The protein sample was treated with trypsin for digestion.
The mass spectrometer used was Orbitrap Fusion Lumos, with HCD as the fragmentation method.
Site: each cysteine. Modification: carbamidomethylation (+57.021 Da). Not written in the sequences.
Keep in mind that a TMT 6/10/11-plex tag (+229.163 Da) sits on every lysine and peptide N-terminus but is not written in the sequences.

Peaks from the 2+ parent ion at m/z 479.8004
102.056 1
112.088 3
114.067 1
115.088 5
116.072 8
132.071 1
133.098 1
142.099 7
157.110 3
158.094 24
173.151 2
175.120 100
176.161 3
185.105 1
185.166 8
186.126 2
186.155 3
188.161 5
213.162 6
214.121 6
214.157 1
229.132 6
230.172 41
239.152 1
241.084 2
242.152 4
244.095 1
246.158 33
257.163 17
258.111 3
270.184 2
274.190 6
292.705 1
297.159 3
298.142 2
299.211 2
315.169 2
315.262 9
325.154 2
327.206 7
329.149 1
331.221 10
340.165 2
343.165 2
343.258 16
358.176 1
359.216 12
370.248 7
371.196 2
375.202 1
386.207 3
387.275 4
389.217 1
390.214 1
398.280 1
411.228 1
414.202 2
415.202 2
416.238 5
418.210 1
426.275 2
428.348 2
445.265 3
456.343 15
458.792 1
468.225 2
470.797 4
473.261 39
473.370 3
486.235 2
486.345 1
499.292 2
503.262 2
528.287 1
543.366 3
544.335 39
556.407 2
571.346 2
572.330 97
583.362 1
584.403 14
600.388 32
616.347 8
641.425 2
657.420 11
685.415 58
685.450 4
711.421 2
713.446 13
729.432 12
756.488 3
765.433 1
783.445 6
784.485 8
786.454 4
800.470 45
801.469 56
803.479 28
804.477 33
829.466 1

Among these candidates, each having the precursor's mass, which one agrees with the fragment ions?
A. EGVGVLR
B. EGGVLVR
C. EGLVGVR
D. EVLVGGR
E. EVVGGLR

B
Looking at matched b and y ions, we get 8 for A, 12 for B, 8 for C, 4 for D and 4 for E.

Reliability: firm
Peak identities: E immonium (102.056), R-NH3 immonium (112.088), y1-H2O (157.110), y1-NH3 (158.094), y1 (175.120), internal VL-CO (185.166), internal VL (213.162), internal GGV (214.121), tag ion (230.172), y2-NH3 (257.163), internal GVL (270.184), y2 (274.190), internal GGVL (327.206), a1 (331.221), b1 (359.216), y3-NH3 (370.248), y3 (387.275), b2 (416.238), a3 (445.265), parent-H2O^2 (470.797), b3 (473.261), y4 (486.345), y5 (543.366), a4 (544.335), b4 (572.330), y6-NH3 (583.362), y6 (600.388), a5 (657.420), b5 (685.415), a6 (756.488), b6 (784.485)